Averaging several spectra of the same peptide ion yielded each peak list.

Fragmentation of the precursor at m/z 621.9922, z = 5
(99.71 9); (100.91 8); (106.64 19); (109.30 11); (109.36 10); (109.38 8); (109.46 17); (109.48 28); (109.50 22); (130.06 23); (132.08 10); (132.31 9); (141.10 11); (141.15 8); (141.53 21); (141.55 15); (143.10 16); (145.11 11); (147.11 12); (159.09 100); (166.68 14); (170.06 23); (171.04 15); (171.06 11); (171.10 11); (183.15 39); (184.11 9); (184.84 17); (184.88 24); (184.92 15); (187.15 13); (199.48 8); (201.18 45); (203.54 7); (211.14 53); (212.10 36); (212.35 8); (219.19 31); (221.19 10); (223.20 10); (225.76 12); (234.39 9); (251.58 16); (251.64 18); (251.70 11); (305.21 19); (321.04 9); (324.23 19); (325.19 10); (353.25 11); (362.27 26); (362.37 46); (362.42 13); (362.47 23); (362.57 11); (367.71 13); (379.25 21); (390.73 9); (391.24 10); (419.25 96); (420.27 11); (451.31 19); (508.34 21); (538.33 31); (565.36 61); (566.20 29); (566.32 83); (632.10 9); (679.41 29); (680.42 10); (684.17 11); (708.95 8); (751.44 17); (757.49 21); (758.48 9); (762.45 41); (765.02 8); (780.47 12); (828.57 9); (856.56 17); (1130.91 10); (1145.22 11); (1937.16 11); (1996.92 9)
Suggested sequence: (itraq8)-NFLTLPNIK(itraq8)VPLILGIWGGK(itraq8) 90%
Modifications: an iTRAQ 8-plex tag on the N-terminus, an iTRAQ 8-plex tag on K9 and an iTRAQ 8-plex tag on K20
Backbone bonds with an ion: 7 of 19
From protein: Ribulose bisphosphate carboxylase/oxygenase activase, chloroplastic (RCA, P10896)
Protein positions: 148-167
Species: Arabidopsis thaliana
Peaks accounted for: {"imm W": 159.09, "b1": 419.25, "b2": 566.32, "y3": 565.36, "b4-H2O": 762.45, "a2": 538.33, "b3": 679.41, "y2": 508.34, "int PNIK(itraq8)": 757.49, "int PLI": 324.23, "intact tag": 305.21, "y1": 451.31, "int PNIK(itraq8)V": 856.56, "y4": 751.44, "y4-NH3++": 367.71, "int LPN": 325.19}

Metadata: Sample species: Arabidopsis thaliana. For these spectra the fragmentation method was HCD.